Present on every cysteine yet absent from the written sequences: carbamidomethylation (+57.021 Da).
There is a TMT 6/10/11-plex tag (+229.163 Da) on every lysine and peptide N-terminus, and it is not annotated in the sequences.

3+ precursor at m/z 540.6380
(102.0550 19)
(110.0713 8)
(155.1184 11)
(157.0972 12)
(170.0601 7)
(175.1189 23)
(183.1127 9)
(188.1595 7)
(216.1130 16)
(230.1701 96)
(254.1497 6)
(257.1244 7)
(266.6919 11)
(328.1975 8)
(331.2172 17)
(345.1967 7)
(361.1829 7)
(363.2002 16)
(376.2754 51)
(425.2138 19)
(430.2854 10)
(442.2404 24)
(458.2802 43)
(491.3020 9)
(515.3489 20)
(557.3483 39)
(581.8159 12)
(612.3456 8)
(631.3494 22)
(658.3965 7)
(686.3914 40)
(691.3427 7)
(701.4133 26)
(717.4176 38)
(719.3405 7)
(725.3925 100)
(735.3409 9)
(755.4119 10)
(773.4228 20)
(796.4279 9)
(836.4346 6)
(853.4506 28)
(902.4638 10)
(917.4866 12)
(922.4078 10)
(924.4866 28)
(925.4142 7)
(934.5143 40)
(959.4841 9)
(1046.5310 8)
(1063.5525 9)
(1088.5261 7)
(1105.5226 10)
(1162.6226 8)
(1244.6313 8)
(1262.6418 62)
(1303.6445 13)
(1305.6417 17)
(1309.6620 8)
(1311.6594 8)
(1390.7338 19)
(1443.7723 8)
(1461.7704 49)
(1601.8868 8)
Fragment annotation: 102.0550 [imm. E], 230.1701 [whole tag], 266.6919 [y2^2], 376.2754 [y1], 430.2854 [a2], 458.2802 [b2], 515.3489 [y2-NH3], 557.3483 [b3], 581.8159 [y8^2], 631.3494 [y9^2], 658.3965 [a4], 686.3914 [b4], 701.4133 [y4-NH3], 755.4119 [b5-H2O], 773.4228 [b5], 902.4638 [b6], 917.4866 [y6-NH3], 934.5143 [y6], 959.4841 [b7], 1046.5310 [y7-NH3], 1063.5525 [y7], 1088.5261 [b8], 1162.6226 [y8], 1244.6313 [b9]
Peptide: EVVESEGERK
ID confidence: 0.99
Calculated mass: 1618.8932 Da; Share of listed intensity explained: 44%; Bonds covered: 9 of 9; Source protein: SWI/SNF complex subunit SMARCC2 (SMARCC2, Q8TAQ2); Organism: Homo sapiens; Observed mass: 1618.892 Da; Order not shown by the fragments: none

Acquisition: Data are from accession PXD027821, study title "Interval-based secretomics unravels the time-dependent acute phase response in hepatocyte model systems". Organism(s): Homo sapiens. Sample details: material: secretome (cell culture supernatant). Proteolysis was carried out with trypsin. Spectra were acquired on Q Exactive.